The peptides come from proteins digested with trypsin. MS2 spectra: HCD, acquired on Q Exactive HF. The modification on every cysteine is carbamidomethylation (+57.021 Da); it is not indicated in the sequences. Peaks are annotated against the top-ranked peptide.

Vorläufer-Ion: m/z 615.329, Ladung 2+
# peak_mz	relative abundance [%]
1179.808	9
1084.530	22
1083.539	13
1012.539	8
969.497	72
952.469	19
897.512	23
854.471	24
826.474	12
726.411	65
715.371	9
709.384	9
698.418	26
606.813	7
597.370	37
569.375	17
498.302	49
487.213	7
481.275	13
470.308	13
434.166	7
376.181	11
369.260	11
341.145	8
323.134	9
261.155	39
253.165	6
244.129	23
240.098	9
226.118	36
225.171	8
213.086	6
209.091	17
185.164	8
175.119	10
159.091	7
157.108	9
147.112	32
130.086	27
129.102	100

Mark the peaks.
147.112 is y1, 261.155 is y2, 376.181 is y3, 369.260 is b3, 498.302 is b4, 597.370 is b5, 726.411 is b6, 854.471 is b7, 969.497 is b8, 1083.539 is b9, 129.102 is y1-H2O, 130.086 is y1-NH3, 244.129 is y2-NH3, 487.213 is y4-NH3, 253.165 is b2-NH3, 481.275 is b4-NH3, 709.384 is b6-NH3, 952.469 is b8-NH3, 470.308 is a4, 569.375 is a5, 698.418 is a6, 826.474 is a7, 606.813 is prec-NH3^2

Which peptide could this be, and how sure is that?
1. RIVEVEQDNK, probability 99%

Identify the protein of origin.
Rho GTPase-activating protein 45 (ARHGAP45, Q92619), residues 915 to 924.